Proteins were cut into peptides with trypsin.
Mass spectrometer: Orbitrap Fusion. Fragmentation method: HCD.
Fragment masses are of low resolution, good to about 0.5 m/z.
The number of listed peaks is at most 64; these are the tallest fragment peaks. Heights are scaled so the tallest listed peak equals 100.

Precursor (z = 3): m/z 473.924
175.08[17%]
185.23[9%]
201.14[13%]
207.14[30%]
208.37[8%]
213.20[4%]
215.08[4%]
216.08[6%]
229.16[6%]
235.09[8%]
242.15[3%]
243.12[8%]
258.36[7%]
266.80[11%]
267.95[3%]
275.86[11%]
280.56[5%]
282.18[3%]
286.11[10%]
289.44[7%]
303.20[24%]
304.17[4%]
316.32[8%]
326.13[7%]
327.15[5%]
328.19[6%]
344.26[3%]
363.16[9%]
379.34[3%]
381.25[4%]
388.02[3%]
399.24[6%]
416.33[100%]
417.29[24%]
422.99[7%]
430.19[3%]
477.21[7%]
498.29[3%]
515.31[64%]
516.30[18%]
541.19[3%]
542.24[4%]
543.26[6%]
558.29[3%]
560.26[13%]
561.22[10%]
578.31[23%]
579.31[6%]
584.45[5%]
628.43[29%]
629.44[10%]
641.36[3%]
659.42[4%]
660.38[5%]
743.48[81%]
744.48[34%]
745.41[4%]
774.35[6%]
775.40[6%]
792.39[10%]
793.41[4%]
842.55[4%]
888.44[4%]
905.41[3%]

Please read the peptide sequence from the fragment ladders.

Precursor m/z 473.924, charge 3+, neutral mass 1418.750 Da.

y ions in order from the C-terminus, measured from water plus a proton (19.018):
y1 175.08: +156.06 = R
y2 303.20: +128.12 = K/Q
y3 416.33: +113.13 = L/I
y4 515.31: +98.98 = V
y5 628.43: +113.12 = L/I
y6 743.48: +115.05 = D
y7 842.55: +99.07 = V
Subtracting the last y ion from MH+: 577.21 = residues left unassigned

b-ion ladder, read starting at the N-terminus, from a single proton (1.007):
b2 235.09: +234.08 = a gap that could be A + Y, or F + S, or H + P, or M(+15.99) + S
b3 363.16: +128.07 = K/Q
b4 477.21: +114.05 = N
b5 578.31: +101.10 = T
b7 792.39: +214.08 = a gap that could be D + V, or L/I + T
b8 905.41: +113.02 = L/I

From these steps alone: <234.08>(K/Q)NTVDLVL(K/Q)R. Any L could be I.

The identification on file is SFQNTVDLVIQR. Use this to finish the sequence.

234.08: SF, 234.100 by calculation
Peptide mass: 1418.752 Da (calculated).

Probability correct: 99%
Ion assignments: y3 at 416.33, y6 at 743.48, y4 at 515.31, y6 iso1 at 744.48, a2 at 207.14, y5 at 628.43, y2 at 303.20, y3 iso1 at 417.29, b5 at 578.31, y4 iso1 at 516.30, y1 at 175.08, b5-H2O at 560.26, y5 iso1 at 629.44, y2-NH3 at 286.11, b7 at 792.39, b3 at 363.16, b2 at 235.09, b4 at 477.21, y3-NH3 at 399.24, b7-H2O at 774.35, b5 iso1 at 579.31, b8-NH3 at 888.44, y7 at 842.55, b7 iso1 at 793.41, y4-NH3 at 498.29, b8 at 905.41